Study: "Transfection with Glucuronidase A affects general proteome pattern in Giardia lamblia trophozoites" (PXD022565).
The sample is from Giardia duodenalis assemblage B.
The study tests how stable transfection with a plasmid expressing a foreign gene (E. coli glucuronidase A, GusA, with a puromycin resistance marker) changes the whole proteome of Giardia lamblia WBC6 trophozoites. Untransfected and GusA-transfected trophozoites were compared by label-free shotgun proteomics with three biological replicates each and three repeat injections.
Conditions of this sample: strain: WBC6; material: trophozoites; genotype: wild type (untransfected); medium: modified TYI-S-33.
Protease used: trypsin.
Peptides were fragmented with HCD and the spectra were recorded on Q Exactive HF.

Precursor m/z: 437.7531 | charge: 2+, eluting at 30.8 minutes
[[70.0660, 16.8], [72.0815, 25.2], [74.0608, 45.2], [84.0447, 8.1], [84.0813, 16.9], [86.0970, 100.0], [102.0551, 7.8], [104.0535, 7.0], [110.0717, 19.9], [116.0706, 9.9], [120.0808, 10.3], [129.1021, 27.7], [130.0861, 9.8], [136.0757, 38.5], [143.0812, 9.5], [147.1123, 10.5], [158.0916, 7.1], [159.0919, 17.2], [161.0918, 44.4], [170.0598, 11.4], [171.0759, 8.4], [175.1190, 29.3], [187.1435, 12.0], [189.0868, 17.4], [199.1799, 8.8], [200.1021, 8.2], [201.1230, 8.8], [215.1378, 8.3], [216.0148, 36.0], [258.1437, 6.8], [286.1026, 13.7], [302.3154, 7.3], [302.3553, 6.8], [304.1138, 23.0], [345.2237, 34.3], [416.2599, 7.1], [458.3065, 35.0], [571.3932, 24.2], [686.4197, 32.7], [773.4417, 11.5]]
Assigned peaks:
y1 +R: 175.1190
y3 +GI: 345.2237
y4 +L: 458.3065
y5 +L: 571.3932
y6 +D: 686.4197
b2 +TS: 189.0868
b3 +D: 304.1138
y1-NH3: 158.0916
b2-H2O: 171.0759
b3-H2O: 286.1026
a1: 74.0608
a2: 161.0918
imm L/I: 86.0970
Rank 1: TSDLLGIR
Confidence: 0.99
Formula: C37H67N11O13 | Theoretical neutral mass: 873.4920 Da | Mass error: -0.4 ppm | Protein: Threonine dehydratase lateral transfer candidate (QR46_0980, A0A132NZ77) | Residues: 588-595 | Organism: Giardia duodenalis | Neutral mass: 873.492 Da | Residues whose order the peaks leave open: T1-S2, G6-I7